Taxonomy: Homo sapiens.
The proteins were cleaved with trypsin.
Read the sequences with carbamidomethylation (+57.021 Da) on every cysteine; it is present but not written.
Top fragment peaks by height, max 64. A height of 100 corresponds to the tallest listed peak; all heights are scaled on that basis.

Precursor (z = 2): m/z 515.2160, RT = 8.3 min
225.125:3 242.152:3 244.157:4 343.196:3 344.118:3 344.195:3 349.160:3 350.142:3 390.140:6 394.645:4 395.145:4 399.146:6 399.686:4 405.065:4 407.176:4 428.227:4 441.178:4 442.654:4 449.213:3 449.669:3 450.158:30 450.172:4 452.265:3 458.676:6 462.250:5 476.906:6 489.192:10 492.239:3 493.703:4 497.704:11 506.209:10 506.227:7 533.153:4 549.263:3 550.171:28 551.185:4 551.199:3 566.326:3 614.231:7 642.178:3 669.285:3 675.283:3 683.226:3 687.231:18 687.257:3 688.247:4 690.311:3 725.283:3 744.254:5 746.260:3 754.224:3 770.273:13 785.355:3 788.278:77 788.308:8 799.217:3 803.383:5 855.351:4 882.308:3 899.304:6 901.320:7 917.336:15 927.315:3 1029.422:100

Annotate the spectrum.
| m/z | ion |
|---|---|
| 390.140 | y2 +Y(ph)K |
| 550.171 | y3 +C |
| 687.231 | y4 +H |
| 344.118 | y4²⁺ |
| 788.278 | y5 +T |
| 394.645 | y5²⁺ |
| 458.676 | y6²⁺ +Q |
| 242.152 | b2 +LQ |
| 343.196 | b3 +T |
| 533.153 | y3-NH3 |
| 770.273 | y5-H2O |
| 899.304 | y6-NH3 |
| 449.669 | y6-H2O²⁺ |
| 450.158 | y6-NH3²⁺ |
| 225.125 | b2-NH3 |
| 462.250 | b4-H2O |
| 506.209 | precursor-H2O²⁺ |
| 1029.422 | precursor |
| 399.146 | internal THC |

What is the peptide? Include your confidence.
LQTHCY(ph)K (prob. 0.99)

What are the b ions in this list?
b2 and b3.